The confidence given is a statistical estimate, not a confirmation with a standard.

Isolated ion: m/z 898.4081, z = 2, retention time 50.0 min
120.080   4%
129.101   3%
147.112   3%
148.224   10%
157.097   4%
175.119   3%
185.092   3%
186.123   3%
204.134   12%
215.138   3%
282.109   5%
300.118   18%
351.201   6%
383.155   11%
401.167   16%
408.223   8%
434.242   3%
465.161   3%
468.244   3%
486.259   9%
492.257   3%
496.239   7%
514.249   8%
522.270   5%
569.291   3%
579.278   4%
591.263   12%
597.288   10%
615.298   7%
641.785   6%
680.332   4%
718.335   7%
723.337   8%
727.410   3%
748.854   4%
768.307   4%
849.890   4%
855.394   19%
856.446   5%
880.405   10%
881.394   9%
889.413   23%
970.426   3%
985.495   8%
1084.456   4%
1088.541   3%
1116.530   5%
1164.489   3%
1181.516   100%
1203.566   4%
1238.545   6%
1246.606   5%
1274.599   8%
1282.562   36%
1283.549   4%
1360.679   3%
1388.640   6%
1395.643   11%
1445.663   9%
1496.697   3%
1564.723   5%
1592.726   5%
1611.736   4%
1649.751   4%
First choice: PSDTLTPNDHAC[Nethylmaleimide]LMR (99%)
PTMs: N-ethylmaleimide on C12
Formula: C74H118N22O26S2
Error: -0.7 ppm
Cleavages seen: 11 of 14
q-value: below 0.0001
Protein match: Mitochondrial import inner membrane translocase subunit TIM13 (FGENESH: predicted gene_13.277, A0A0K3CTN8)
Protein positions: 178-192
Neutral mass: 1794.802 Da
Order taken from the database: A11-M14
Fragment assignments: 157.10 -> a(2) | 175.12 -> y(1) | 185.09 -> b(2) | 215.14 -> internal TL | 282.11 -> b(3)-H2O | 300.12 -> b(3) | 383.16 -> b(4)-H2O | 401.17 -> b(4) | 496.24 -> b(5)-H2O | 514.25 -> b(5) | 591.26 -> y(9)^2 | 597.29 -> b(6)-H2O | 615.30 -> b(6) | 641.79 -> y(10)^2 | 718.34 -> y(5) | 748.85 -> y(12)^2 | 849.89 -> y(14)^2 | 855.39 -> y(6) | 970.43 -> y(7) | 1084.46 -> y(8) | 1164.49 -> y(9)-NH3 | 1181.52 -> y(9) | 1282.56 -> y(10) | 1395.64 -> y(11) | 1496.70 -> y(12) | 1611.74 -> y(13)

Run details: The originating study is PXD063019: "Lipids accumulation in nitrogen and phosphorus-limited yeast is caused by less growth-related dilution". The study's record names Yarrowia lipolytica and Rhodotorula toruloides. The digestion used trypsin. Acquired with HCD fragmentation.